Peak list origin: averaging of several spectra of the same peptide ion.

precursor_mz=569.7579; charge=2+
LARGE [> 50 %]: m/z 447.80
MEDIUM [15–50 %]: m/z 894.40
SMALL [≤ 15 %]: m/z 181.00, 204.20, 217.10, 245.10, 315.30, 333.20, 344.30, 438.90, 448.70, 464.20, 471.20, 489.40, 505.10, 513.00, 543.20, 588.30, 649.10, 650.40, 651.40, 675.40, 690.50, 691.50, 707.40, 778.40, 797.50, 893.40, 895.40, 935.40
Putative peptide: DEPFVSMEGK, probability 99%
Modified residues: none | Elemental formula: C49H75N11O18S | Calculated monoisotopic mass: 1137.5012 Da | Matched intensity: 85% | Taxon: Escherichia coli | Order taken from the database: D1-E2, G9-K10
Peak identities:
y2+ 204.20
a2+ 217.10
b2+ 245.10
y3+ 333.20
y8++ 447.80
y4+ 464.20
b4+ 489.40
b5+ 588.30
y6+ 650.40
y6+ isotope 651.40
b6+ 675.40
y7+ 797.50
y8+ 894.40
y8+ isotope 895.40
b8+ 935.40

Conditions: Taxon: Escherichia coli. Fragmentation was carried out by CID. Fragment tolerance: 0.5 m/z.